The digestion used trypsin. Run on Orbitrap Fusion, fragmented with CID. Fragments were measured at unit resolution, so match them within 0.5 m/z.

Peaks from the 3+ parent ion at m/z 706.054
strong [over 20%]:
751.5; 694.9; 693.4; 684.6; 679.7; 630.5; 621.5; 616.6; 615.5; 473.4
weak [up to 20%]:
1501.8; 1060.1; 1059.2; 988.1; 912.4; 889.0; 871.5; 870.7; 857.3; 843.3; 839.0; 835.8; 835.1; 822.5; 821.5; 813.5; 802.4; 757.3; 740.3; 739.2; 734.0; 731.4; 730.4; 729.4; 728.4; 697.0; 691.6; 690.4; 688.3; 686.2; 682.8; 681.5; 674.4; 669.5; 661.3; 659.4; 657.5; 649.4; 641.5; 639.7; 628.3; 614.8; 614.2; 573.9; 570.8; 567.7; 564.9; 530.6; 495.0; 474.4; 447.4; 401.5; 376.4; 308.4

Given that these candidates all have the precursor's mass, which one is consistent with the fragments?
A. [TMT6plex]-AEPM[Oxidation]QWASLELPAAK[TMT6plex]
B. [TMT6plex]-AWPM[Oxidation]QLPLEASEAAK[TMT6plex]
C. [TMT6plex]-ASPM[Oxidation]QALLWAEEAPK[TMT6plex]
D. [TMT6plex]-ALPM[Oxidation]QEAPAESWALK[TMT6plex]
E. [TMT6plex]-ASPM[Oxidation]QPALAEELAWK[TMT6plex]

It is A, [TMT6plex]-AEPM[Oxidation]QWASLELPAAK[TMT6plex].

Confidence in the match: near certain
Fragment assignments:
ion	m/z
y4^2	308.4
y1	376.4
y2	447.4
b6^2	495.0
b7^2	530.6
y9^2 or b8-18^2	564.9
b8^2	573.9
y4	615.5
y4 isotope	616.6
b9-18^2	621.5
b9^2	630.5
b4	674.4
b10^2	694.9
y5	728.4
b11^2	751.5
b5	802.4
y6	857.3
b11	1501.8